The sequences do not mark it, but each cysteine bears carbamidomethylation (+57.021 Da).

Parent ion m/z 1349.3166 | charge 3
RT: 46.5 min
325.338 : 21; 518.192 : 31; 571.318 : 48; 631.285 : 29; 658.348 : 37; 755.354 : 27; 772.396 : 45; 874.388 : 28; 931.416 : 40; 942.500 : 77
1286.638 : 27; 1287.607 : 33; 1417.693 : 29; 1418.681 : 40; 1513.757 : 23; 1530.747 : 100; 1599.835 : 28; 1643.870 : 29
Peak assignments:
571.318	y5
658.348	y6 +S
772.396	y7 +N
942.500	y9 +GL
1286.638	y12 +DTQ
1417.693	y13 +M
1530.747	y14 +L
1643.870	y15 +I
518.192	b4
631.285	b5 +I
931.416	b8 +SNV
755.354	y7-NH3
1513.757	y14-NH3
Peptide candidates:
* TDDWISNVEELNLSDTDEVNLILMDTQGLNSPNVNK [good, 90%]
Mods: none
Elemental formula: C171H273N45O66S
Calculated mass: 4044.9110 Da
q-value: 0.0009
Measured neutral mass: 4044.928 Da
Residues whose order the peaks leave open: T1-W4, S6-V8, E9-L21, D25-Q27, G28-L29, P32-K36

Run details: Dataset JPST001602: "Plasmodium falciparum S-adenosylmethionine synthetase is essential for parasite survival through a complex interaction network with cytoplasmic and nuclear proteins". Conditions of this sample: organism: Plasmodium falciparum; strain: NF54; extract: streptavidin pull-down of biotinylated proteins; method: nanoLC-MS/MS Orbitrap Exploris 480 DDA positive mode. The digest was prepared with trypsin. For these spectra the fragmentation method was HCD.